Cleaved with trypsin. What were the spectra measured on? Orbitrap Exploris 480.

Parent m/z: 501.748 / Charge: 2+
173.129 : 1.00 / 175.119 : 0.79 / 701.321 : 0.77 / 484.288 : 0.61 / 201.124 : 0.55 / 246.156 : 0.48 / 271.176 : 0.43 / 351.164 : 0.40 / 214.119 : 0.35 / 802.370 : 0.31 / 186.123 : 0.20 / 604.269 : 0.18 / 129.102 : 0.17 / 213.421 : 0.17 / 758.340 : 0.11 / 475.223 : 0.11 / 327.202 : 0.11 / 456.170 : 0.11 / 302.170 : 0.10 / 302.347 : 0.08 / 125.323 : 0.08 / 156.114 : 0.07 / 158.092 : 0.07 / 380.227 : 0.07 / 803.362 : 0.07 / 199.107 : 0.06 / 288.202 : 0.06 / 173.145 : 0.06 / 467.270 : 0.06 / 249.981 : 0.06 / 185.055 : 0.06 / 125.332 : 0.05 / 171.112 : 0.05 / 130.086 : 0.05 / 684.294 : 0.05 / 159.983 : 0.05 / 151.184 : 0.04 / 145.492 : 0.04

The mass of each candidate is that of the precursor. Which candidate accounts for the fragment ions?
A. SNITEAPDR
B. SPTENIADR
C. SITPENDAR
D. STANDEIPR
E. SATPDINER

C, which is SITPENDAR. Matched ions (b and y): 1 for A, 1 for B, 9 for C, 1 for D and 1 for E.

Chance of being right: 0.99
Interpreted peaks: 175.119 y1, 246.156 y2, 475.223 y4, 604.269 y5, 701.321 y6, 351.164 y6 2+, 802.370 y7, 201.124 b2, 302.170 b3, 158.092 y1-NH3, 684.294 y6-NH3, 173.129 a2, 171.112 int(TP-CO), 199.107 int(TP), 456.170 int(PEND)